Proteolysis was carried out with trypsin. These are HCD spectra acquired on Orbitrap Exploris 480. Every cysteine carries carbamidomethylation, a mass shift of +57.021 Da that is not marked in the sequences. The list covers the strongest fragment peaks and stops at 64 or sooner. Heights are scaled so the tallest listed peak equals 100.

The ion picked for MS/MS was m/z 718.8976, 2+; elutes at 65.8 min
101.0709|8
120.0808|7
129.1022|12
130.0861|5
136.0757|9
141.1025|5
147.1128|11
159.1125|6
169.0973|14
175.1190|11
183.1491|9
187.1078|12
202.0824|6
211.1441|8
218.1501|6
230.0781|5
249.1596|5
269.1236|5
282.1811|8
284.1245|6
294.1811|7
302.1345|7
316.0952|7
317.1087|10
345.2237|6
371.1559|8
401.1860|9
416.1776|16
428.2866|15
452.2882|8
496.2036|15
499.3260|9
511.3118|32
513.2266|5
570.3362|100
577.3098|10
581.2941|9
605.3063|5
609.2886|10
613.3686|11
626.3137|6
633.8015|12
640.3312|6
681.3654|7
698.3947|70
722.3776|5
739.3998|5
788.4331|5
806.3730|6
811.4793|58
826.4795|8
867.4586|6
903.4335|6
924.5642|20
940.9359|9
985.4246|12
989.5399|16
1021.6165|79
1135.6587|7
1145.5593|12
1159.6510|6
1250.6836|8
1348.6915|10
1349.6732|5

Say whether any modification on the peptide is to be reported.
No modification to report.

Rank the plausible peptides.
{"VSDNPLLQPQGIR": "99%"}

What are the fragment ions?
[(101.0709, "immonium Q"), (159.1125, "a2"), (169.0973, "b2-H2O"), (175.1190, "y1"), (183.1491, "PL-CO internal"), (187.1078, "b2"), (202.0824, "DN-CO internal"), (211.1441, "PL internal"), (230.0781, "DN internal"), (284.1245, "b3-H2O"), (302.1345, "b3"), (317.1087, "SDN internal"), (345.2237, "y3"), (416.1776, "b4"), (452.2882, "PLLQ internal"), (496.2036, "b5-NH3"), (511.3118, "y9++"), (513.2266, "b5"), (570.3362, "y5"), (609.2886, "b6-NH3"), (626.3137, "b6"), (681.3654, "y6-NH3"), (698.3947, "y6"), (722.3776, "b7-NH3"), (739.3998, "b7"), (811.4793, "y7"), (867.4586, "b8"), (924.5642, "y8"), (1021.6165, "y9"), (1135.6587, "y10"), (1250.6836, "y11")]
Looks chimeric with: EM(ox)GIYNVGGPGVVK, 2+, precursor 718.37. Ions: y1 147.1128, y5 499.3260, y7 613.3686, y9 826.4795, y10 989.5399, y12 1159.6510